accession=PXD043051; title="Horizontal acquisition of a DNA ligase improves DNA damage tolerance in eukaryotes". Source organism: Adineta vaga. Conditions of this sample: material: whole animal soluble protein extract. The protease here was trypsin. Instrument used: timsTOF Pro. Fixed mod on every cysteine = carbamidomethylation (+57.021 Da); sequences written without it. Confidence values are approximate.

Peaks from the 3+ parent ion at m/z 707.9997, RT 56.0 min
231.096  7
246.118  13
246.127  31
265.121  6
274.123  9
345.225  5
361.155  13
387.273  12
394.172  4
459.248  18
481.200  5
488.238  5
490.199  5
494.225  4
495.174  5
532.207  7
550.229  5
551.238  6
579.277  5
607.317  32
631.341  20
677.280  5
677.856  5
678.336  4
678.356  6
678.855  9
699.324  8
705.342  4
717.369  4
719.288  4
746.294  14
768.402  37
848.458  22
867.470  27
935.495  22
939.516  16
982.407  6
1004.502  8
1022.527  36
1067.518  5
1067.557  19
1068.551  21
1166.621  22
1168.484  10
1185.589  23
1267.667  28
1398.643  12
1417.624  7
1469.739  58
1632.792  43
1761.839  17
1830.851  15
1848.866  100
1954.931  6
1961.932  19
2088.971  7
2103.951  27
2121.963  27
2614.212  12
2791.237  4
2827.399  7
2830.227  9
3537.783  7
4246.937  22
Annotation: 246.13 [a2], 274.12 [b2], 361.16 [b3], 387.27 [y3], 490.20 [b4], 495.17 [int SEYD], 631.34 [y5], 677.86 [y12++], 678.36 [y12++ 13C], 678.86 [y12++ 13C2], 768.40 [y6], 867.47 [y7], 1067.56 [y9], 1068.55 [y9 13C], 1166.62 [y10], 1267.67 [y11], 1469.74 [y13], 1632.79 [y14], 1761.84 [y15], 1830.85 [y16-H2O], 1848.87 [y16]
Matches:
  CLSEYDSTVEAVHEDVIR (prob. 99%)
Modifications: only the fixed ones
Elemental formula: C89H140N24O34S
Theoretical neutral mass: 2120.9684 Da
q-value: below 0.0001
Neutral mass: 2120.977 Da